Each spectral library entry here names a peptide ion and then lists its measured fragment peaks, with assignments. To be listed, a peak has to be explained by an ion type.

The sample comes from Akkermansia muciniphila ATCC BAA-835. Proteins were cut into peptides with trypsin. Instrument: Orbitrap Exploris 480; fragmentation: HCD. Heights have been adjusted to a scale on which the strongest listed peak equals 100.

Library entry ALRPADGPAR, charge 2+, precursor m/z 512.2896
```text
{112.087, 6.4%} (Imm-R-NH3)
{157.133, 12.6%} (a2)
{158.093, 4.5%} (y1-NH3)
{175.119, 23.9%} (y1)
{185.128, 6.1%} (b2)
{313.235, 3.1%} (a3)
{324.202, 4.4%} (b3-NH3)
{326.183, 2.7%} (y3-NH3)
{341.230, 21.6%} (b3)
{342.177, 6.5%} (y7^2)
{383.201, 5.0%} (y4-NH3)
{389.716, 2.4%} (b8^2)
{400.230, 100.0%} (y4)
{411.714, 7.7%} (y8-NH3^2)
{420.226, 3.1%} (y8^2)
{515.253, 2.7%} (y5)
{624.346, 95.2%} (b6)
{681.368, 16.7%} (b7)
{683.347, 55.2%} (y7)
{821.463, 9.1%} (a9)
{822.425, 8.5%} (y8-NH3)
{849.458, 13.2%} (b9)
```
Est. probability: 0.99

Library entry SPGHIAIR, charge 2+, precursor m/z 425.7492
```text
{110.071, 19.7%} (Imm-H)
{157.097, 38.5%} (a2)
{167.093, 5.0%} (internal-GH-CO)
{175.119, 25.2%} (y1)
{185.092, 17.7%} (b2)
{195.087, 11.5%} (internal-GH)
{224.103, 9.7%} (b3-H2O)
{242.113, 5.4%} (b3)
{288.203, 5.7%} (y2)
{292.140, 7.5%} (internal-PGH)
{305.195, 59.1%} (y5^2)
{308.171, 4.8%} (internal-GHI)
{333.705, 30.2%} (y6^2)
{351.177, 9.5%} (a4)
{359.240, 42.9%} (y3)
{379.168, 12.4%} (b4)
{382.232, 95.8%} (y7^2)
{416.743, 9.6%} (parent-H2O^2)
{472.324, 75.2%} (y4)
{492.254, 4.9%} (b5)
{563.293, 5.4%} (b6)
{589.347, 4.4%} (internal-PGHIAI)
{609.383, 35.5%} (y5)
{666.404, 100.0%} (y6)
{763.451, 9.9%} (y7)
```
Est. probability: 0.99